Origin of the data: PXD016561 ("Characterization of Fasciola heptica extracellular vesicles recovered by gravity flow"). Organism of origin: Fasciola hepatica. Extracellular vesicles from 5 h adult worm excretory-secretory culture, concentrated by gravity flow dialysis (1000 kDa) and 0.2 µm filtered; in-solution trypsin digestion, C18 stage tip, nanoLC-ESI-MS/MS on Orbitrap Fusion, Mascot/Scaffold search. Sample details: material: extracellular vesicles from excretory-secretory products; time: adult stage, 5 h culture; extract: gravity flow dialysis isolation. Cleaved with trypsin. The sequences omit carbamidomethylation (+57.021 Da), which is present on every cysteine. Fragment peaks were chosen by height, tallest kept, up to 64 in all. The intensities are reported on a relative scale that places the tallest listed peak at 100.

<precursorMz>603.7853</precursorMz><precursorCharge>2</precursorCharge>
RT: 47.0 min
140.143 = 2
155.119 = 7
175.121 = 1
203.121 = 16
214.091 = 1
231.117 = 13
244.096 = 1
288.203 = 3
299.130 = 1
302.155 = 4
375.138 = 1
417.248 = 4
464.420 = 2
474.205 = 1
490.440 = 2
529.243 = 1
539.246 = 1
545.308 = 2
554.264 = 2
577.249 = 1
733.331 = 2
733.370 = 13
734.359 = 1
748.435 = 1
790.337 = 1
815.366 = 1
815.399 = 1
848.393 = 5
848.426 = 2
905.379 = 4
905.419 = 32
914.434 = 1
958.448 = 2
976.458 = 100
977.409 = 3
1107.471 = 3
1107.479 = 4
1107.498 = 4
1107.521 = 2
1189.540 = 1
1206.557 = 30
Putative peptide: VMAGDMGQEIR
P(correct): 99%
Matched intensity: 72% | Backbone bonds with an ion: 9 of 10 | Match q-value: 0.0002 | Protein match: Synaptosomal-associated protein 25 (D915_003607, A0A4E0RUA2) | Position in protein: 172-182 | Measured neutral mass: 1205.556 Da | Residues whose order the peaks leave open: M6-G7
Ion assignments: 175.12 [y(1) +R]; 288.20 [y(2) +I]; 417.25 [y(3) +E]; 545.31 [y(4) +Q]; 733.37 [y(6) +MG]; 848.39 [y(7) +D]; 905.42 [y(8) +G]; 976.46 [y(9) +A]; 1107.50 [y(10) +M]; 231.12 [b(2) +VM]; 302.16 [b(3) +A]; 474.21 [b(5) +GD]; 958.45 [y(9)-18]; 203.12 [a(2)]; 244.10 [AGD internal]; 375.14 [MAGD internal]